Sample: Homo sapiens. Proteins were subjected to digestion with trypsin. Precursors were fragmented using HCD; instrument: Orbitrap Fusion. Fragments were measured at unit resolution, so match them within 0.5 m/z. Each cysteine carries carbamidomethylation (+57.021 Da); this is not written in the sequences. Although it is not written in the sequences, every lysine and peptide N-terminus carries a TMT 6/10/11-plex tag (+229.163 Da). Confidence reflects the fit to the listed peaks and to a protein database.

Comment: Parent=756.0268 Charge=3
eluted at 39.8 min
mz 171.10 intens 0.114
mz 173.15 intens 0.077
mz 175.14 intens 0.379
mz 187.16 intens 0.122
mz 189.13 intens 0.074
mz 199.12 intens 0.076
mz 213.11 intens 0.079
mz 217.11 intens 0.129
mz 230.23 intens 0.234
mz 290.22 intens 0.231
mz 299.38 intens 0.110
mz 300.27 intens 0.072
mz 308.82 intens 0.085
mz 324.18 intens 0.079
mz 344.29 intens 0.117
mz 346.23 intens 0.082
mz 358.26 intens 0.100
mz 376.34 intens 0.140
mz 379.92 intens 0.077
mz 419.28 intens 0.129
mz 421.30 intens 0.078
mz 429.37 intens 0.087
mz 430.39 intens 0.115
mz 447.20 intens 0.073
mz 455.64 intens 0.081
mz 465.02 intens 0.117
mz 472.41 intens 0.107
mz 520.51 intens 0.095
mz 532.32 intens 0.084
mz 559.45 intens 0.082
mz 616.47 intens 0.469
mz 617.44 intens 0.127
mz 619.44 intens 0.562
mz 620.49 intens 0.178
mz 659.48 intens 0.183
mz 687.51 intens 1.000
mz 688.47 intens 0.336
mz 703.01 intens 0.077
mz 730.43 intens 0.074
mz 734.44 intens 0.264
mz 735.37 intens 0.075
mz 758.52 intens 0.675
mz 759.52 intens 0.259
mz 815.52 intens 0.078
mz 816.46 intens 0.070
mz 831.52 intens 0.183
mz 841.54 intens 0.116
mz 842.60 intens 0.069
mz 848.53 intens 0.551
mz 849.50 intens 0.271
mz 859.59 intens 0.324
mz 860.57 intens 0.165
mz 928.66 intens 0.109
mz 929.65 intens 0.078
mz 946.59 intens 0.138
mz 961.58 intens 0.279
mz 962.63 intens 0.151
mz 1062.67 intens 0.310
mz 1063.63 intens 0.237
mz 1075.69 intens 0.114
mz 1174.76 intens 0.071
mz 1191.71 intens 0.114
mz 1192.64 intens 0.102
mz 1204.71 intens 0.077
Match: QNSGAATSEETLNDSLEDR (very high, 99%)
Mods: only the fixed ones
Calculated mass: 2265.0560 Da
Explained intensity: 79%
Bond coverage: 18 of 18
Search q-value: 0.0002
Source protein: MAX gene-associated protein (MGA, Q8IWI9)
Position in protein: 2010-2028
Taxon: Homo sapiens
Measured neutral mass: 2265.059 Da
Order taken from the database: none
Labelled peaks:
175.14	y1
290.22	y2
419.28	y3
532.32	y4
619.44	y5
734.44	y6
848.53	y7
961.58	y8
1062.67	y9
1191.71	y10
358.26	b1
472.41	b2
559.45	b3
616.47	b4
308.82	b4++
687.51	b5
344.29	b5++
758.52	b6
379.92	b6++
859.59	b7
946.59	b8
1075.69	b9
1204.71	b10
841.54	b7-H2O
928.66	b8-H2O
815.52	b14-H2O++
659.48	a5
730.43	a6
831.52	a7 or y7-NH3
617.44	b4 iso1
620.49	y5 iso1
688.47	b5 iso1
735.37	y6 iso1
759.52	b6 iso1
849.50	y7 iso1
860.57	b7 iso1
962.63	y8 iso1
1063.63	y9 iso1
1192.64	y10 iso1